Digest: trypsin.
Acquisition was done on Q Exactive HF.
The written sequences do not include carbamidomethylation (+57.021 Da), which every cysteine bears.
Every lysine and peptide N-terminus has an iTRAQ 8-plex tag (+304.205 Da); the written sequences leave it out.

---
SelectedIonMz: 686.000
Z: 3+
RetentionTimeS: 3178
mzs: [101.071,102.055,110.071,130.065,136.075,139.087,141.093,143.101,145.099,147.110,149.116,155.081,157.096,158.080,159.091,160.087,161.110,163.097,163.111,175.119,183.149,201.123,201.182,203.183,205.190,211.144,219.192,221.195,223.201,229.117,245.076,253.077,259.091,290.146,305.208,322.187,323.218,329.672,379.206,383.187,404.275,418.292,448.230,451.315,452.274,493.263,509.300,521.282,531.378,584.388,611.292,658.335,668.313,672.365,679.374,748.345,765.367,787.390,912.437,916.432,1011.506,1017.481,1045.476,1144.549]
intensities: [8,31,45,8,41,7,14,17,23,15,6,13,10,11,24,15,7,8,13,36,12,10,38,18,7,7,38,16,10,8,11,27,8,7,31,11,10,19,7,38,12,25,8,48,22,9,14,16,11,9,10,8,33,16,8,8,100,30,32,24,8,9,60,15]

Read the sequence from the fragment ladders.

Precursor record: m/z 686.000 | charge 3+ | neutral mass 2054.978 Da.

From a start of water plus a proton (19.018), the y ions read from the C-terminal end:
y1 175.119: +156.101 = R
y3 448.230: +273.111 = a mass that would fit C(+57.02) + L/I, or S + W
y4 611.292: +163.062 = Y
y5 668.313: +57.021 = G
y6 765.367: +97.054 = P
y7 912.437: +147.070 = F
y8 1011.506: +99.069 = V
End of the y ladder to MH+: 1044.48 = a stretch that the mass alone does not identify

Here is the b series, read from the N-terminus and starting from a proton (1.007):
b2 509.300: +508.293 = a mass that would fit F + G, after taking off the terminal +304.21
b3 672.365: +163.065 = Y
b4 787.390: +115.025 = D
b5 916.432: +129.042 = E
b6 1045.476: +129.044 = E
b7 1144.549: +99.073 = V

Together the steps give [gap 508.293]YDEEVFPGY[gap 273.111]R, with each open stretch written as its mass.

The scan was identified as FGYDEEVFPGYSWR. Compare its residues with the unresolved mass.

508.293 = [iTRAQ8plex]-FG (calculated 508.295)
273.111 = SW (calculated 273.111)
Peptide mass: 2054.968 Da (calculated).

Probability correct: 99%
Peak assignments: immonium E 102.06; immonium Y 136.08; internal PG 155.08; immonium W 159.09; y1 175.12; internal EV-CO 201.12; internal EV 229.12; internal DE 245.08; internal EE 259.09; y6++ 383.19; y3 448.23; b2 509.30; y4 611.29; y5 668.31; b3 672.37; y6-NH3 748.35; y6 765.37; b4 787.39; y7 912.44; b5 916.43; y8 1011.51; a6 1017.48; b6 1045.48; b7 1144.55